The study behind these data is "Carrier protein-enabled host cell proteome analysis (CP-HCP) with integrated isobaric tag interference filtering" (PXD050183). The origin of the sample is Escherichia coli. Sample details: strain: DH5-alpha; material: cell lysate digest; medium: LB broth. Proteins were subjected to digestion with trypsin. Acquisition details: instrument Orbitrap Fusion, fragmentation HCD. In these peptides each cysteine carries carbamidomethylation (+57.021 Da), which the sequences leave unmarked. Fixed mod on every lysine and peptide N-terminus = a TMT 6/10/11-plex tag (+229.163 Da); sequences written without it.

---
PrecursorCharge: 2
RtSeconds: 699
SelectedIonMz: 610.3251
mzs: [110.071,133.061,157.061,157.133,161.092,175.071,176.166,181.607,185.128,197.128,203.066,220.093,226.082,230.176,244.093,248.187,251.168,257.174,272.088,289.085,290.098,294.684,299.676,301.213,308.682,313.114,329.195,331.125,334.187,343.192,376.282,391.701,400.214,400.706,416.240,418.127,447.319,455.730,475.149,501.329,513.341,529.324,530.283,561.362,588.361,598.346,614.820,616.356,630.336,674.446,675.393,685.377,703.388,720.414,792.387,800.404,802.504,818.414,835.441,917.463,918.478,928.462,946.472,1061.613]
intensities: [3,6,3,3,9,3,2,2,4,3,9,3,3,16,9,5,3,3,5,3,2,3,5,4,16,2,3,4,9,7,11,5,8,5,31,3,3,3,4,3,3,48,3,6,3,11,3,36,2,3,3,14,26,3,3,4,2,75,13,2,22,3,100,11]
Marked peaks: 946.472: b7 | 818.414: b6 | 529.324: b3 | 616.356: b4 | 416.240: b2 | 703.388: b5 | 918.478: a7 | 685.377: b5-H2O | 598.346: b4-H2O | 244.093: int(DQ) | 203.066: int(SD) | 161.092: y2 | 272.088: int(SSD-H2O) | 331.125: int(SDQ) | 301.213: b1 | 185.128: int(IA) | 800.404: b6-H2O | 928.462: b7-H2O | 501.329: a3 | 157.133: int(IA-CO) | 675.393: a5 | 588.361: a4 | 157.061: int(SS-H2O) | 175.071: int(SS) | 290.098: int(SSD) | 313.114: int(SDQ-H2O)
Best candidate: ADISSDQIAA (firm)
Modified residues: only the fixed ones | Monoisotopic mass: 1218.6295 Da | Specificity: one end was not made by the enzyme